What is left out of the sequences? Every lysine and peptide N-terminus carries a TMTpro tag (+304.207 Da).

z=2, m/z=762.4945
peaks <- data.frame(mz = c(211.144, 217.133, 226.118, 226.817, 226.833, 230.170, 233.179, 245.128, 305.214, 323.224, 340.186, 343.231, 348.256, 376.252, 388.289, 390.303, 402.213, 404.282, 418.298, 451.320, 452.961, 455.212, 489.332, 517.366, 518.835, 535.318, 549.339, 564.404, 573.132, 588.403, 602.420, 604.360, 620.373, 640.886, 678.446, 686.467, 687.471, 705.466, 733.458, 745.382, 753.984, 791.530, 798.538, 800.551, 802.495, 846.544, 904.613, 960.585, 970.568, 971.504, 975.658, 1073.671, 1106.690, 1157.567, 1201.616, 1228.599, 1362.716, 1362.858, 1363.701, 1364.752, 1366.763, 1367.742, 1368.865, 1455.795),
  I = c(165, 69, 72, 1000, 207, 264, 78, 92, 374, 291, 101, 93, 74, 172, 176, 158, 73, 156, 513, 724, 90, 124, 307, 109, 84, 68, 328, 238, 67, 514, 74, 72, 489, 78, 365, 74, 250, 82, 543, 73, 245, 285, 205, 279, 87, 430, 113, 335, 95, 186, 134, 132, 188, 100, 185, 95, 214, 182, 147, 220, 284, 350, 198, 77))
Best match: LMALLNLK
Estimated confidence: high
Other possibilities: none
PTMs: only the fixed ones
Theoretical neutral mass: 1522.9766 Da
Cleavages seen: 7 of 7
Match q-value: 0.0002
Measured neutral mass: 1522.974 Da
Residues the ladder does not order: none
Fragment ions:
* 451.320 = y1
* 564.404 = y2
* 678.446 = y3
* 791.530 = y4
* 904.613 = y5
* 975.658 = y6
* 1106.690 = y7
* 418.298 = b1
* 549.339 = b2
* 620.373 = b3
* 733.458 = b4
* 846.544 = b5
* 960.585 = b6
* 1073.671 = b7
* 390.303 = a1
* 705.466 = a4
* 753.984 = precursor-NH3^2
* 305.214 = cleaved tag

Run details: Digestion: trypsin. Instrument = Orbitrap Fusion Lumos.